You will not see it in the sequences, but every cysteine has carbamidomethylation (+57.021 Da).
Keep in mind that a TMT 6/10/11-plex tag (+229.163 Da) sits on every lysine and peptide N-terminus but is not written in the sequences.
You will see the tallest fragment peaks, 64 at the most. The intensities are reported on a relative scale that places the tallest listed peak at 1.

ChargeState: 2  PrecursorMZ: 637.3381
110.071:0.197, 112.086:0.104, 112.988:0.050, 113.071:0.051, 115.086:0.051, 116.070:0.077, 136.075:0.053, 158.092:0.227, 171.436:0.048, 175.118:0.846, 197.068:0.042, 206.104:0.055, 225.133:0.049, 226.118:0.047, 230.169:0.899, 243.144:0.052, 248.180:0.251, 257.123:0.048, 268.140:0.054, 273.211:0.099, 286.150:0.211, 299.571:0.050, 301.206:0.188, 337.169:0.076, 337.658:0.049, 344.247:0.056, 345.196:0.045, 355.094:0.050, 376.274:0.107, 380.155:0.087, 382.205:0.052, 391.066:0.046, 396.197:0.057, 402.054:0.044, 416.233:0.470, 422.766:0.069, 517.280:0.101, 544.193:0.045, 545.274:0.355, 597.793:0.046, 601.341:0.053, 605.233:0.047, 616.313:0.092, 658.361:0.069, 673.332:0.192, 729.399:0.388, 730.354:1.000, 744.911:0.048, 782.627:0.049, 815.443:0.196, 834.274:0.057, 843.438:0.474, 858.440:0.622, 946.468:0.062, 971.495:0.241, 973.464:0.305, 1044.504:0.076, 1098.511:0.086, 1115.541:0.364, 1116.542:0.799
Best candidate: ADEAGGLQQR [confident, 99%]
Formula: C49[13C]4H89N16[15N]O19
Mass error: -0.7 ppm
Explained intensity: 67%
Bonds covered: 9 of 9
Observed mass: 1272.662 Da
Order taken from the database: none
Annotated peaks: 112.086 imm(R-NH3), 158.092 y_1-NH3, 175.118 y_1, 230.169 tag ion, 257.123 int. QQ, 273.211 a_1, 286.150 y_2-NH3, 301.206 b_1, 416.233 b_2, 517.280 a_3, 545.274 b_3, 601.341 y_5, 616.313 b_4, 658.361 y_6, 673.332 b_5, 729.399 y_7, 730.354 b_6, 815.443 a_7, 843.438 b_7, 858.440 y_8, 971.495 b_8, 973.464 y_9

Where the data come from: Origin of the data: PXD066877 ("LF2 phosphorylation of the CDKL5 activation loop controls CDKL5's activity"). Sample species: Chlamydomonas reinhardtii. The sample: method: TMT 6-plex, Q Exactive Plus. The proteins underwent trypsin digestion. Fragmentation by HCD.